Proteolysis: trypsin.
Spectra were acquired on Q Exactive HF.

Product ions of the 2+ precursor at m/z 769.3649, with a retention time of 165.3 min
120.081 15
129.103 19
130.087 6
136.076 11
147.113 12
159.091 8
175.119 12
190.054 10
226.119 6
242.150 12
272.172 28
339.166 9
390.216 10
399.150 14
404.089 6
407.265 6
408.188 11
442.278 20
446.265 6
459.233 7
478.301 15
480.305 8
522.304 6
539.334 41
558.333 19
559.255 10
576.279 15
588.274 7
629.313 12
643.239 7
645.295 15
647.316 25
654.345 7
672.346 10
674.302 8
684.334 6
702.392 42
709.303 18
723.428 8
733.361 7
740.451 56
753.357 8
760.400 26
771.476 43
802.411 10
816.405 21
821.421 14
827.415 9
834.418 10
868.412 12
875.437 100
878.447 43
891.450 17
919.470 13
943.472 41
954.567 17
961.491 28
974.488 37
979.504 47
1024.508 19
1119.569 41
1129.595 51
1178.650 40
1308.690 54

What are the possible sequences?
ETADFVDLAGEGWK, very strong

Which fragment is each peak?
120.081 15 immonium F
129.103 19 y1-H2O
130.087 6 y1-NH3
136.076 11 unassigned
147.113 12 y1
159.091 8 immonium W
175.119 12 unassigned
190.054 10 unassigned
226.119 6 unassigned
242.150 12 LAG internal
272.172 28 unassigned
339.166 9 unassigned
390.216 10 y3
399.150 14 b4-H2O
404.089 6 unassigned
407.265 6 unassigned
408.188 11 unassigned
442.278 20 unassigned
446.265 6 unassigned
459.233 7 unassigned
478.301 15 unassigned
480.305 8 unassigned
522.304 6 unassigned
539.334 41 unassigned
558.333 19 unassigned
559.255 10 y5-NH3
576.279 15 y5
588.274 7 unassigned
629.313 12 unassigned
643.239 7 unassigned
645.295 15 b6-H2O
647.316 25 y6
654.345 7 unassigned
672.346 10 unassigned
674.302 8 unassigned
684.334 6 unassigned
702.392 42 unassigned
709.303 18 unassigned
723.428 8 unassigned
733.361 7 unassigned
740.451 56 unassigned
753.357 8 unassigned
760.400 26 y7
771.476 43 unassigned
802.411 10 unassigned
816.405 21 unassigned
821.421 14 unassigned
827.415 9 unassigned
834.418 10 unassigned
868.412 12 unassigned
875.437 100 unassigned
878.447 43 unassigned
891.450 17 unassigned
919.470 13 unassigned
943.472 41 unassigned
954.567 17 unassigned
961.491 28 unassigned
974.488 37 y9
979.504 47 unassigned
1024.508 19 unassigned
1119.569 41 unassigned
1129.595 51 unassigned
1178.650 40 unassigned
1308.690 54 unassigned

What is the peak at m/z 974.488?
It is y9 at m/z 974.488: the last 9 residues (VDLAGEGWK), charge 1+.